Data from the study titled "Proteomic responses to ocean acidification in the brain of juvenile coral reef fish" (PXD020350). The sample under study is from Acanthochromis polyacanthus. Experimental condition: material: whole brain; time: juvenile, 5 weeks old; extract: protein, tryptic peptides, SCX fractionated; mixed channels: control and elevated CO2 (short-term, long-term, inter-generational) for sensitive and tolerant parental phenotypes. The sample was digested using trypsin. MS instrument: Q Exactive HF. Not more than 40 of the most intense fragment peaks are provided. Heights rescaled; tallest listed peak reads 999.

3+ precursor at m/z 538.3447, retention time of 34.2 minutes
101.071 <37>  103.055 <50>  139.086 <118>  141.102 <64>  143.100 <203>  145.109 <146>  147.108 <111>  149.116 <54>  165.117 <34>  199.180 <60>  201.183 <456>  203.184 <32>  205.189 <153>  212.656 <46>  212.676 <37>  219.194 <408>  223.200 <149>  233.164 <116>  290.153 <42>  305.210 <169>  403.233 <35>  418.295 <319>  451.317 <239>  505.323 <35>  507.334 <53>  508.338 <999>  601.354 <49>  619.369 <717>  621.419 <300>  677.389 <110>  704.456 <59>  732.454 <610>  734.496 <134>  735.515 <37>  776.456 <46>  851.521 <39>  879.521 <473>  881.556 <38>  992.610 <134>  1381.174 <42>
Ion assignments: {"451.317": "y1", "508.338": "y2", "621.419": "y3", "734.496": "y4", "418.295": "b1", "505.323": "b2", "619.369": "b3", "732.454": "b4", "879.521": "b5", "992.610": "b6", "601.354": "b3-H2O", "704.456": "a4", "851.521": "a5", "305.210": "whole tag"}
ID: (+304.21)-LSNIFIIGK(+304.21) (very strong, 99%)
PTMs: an iTRAQ 8-plex tag on the N-terminus and an iTRAQ 8-plex tag on K9 | Monoisotopic mass: 1612.0173 Da | Precursor error: -3.1 ppm | Share of listed intensity explained: 62% | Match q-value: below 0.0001 | Protein's organism: Acanthochromis polyacanthus